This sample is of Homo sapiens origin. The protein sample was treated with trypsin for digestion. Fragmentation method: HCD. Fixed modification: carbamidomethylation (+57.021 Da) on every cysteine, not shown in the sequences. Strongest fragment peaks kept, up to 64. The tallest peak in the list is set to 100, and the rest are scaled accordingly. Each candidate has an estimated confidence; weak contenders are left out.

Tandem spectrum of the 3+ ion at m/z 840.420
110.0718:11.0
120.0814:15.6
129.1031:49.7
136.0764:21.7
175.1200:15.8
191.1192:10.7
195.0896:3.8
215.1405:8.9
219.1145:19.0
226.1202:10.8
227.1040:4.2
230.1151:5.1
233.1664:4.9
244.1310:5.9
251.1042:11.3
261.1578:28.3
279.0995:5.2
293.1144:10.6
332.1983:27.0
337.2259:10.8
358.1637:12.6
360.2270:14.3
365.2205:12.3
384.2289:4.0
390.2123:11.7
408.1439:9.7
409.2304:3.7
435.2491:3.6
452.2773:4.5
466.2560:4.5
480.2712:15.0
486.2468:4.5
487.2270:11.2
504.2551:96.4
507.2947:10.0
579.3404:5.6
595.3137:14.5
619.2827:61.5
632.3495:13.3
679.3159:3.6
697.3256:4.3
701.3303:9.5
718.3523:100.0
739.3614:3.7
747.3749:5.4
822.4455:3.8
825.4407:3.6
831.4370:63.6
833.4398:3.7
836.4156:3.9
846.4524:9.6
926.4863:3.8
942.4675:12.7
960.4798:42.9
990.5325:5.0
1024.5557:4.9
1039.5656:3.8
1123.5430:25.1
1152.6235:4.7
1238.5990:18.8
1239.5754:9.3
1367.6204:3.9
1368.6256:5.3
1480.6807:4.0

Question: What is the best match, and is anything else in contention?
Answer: KTATQTGHTLLEDYQ[Deamidated]IVDNSQR [0.99]

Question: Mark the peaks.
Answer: [(175.1200, "y1"), (390.2123, "y3"), (504.2551, "y4"), (619.2827, "y5"), (718.3523, "y6"), (831.4370, "y7"), (960.4798, "y8"), (1123.5430, "y9"), (1367.6204, "y11"), (1039.5656, "b10"), (486.2468, "y4-18"), (487.2270, "y4-17"), (701.3303, "y6-17"), (942.4675, "y8-18"), (384.2289, "b4-18"), (195.0896, "internal GH"), (215.1405, "internal TL"), (230.1151, "internal TQ"), (251.1042, "internal DY-28"), (279.0995, "internal DY"), (293.1144, "internal YQ[Deamidated]"), (358.1637, "internal LED"), (408.1439, "internal EDY"), (110.0718, "imm H"), (136.0764, "imm Y"), (1368.6256, "y11 M+1")]

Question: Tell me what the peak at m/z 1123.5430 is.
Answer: m/z: 1123.5430 | Ion: y9 | Description: the last 9 residues (YQIVDNSQR), charge 1+

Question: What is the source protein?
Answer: Spartin (SPART, Q8N0X7), residues 615 to 636.